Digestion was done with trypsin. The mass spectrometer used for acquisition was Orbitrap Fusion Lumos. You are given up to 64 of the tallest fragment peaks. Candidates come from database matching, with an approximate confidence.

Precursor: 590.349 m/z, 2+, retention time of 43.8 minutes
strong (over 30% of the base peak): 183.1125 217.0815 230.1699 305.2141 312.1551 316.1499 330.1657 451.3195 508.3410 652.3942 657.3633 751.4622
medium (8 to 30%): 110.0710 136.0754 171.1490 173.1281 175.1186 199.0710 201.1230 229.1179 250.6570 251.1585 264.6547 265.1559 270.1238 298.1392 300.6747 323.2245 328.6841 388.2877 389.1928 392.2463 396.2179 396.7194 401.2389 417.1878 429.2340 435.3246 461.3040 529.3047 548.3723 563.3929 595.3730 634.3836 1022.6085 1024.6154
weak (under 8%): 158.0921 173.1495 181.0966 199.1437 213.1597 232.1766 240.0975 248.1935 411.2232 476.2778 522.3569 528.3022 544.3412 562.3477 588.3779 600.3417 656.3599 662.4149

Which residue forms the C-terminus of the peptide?
Lysine, K.

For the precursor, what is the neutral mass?
By the relation M = (m/z − 1.00728) × 2, M is 1178.683 Da.

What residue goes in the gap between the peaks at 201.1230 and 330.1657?
Taking the difference yields 129.0427, in agreement with glutamate (E), residue mass 129.0426.

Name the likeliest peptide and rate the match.
LSEVVGSGK[TMTpro]
Reliability: high, 99%
Other contenders: none in contention

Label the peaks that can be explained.
451.3195	y(1)
508.3410	y(2)
595.3730	y(3)
652.3942	y(4)
751.4622	y(5)
201.1230	b(2)
330.1657	b(3)
429.2340	b(4)
528.3022	b(5)
634.3836	y(4)-H2O
183.1125	b(2)-H2O
312.1551	b(3)-H2O
411.2232	b(4)-H2O
173.1281	a(2)
401.2389	a(4)
171.1490	VV-CO internal
199.0710	SE-H2O internal
199.1437	VV internal
217.0815	SE internal
229.1179	EV internal
298.1392	SEV-H2O internal
316.1499	SEV internal
305.2141	whole tag

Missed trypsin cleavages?
No.

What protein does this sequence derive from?
Lipoamide acyltransferase component of branched-chain alpha-keto acid dehydrogenase complex, mitochondrial (Dbt, P53395), residues 188 to 196.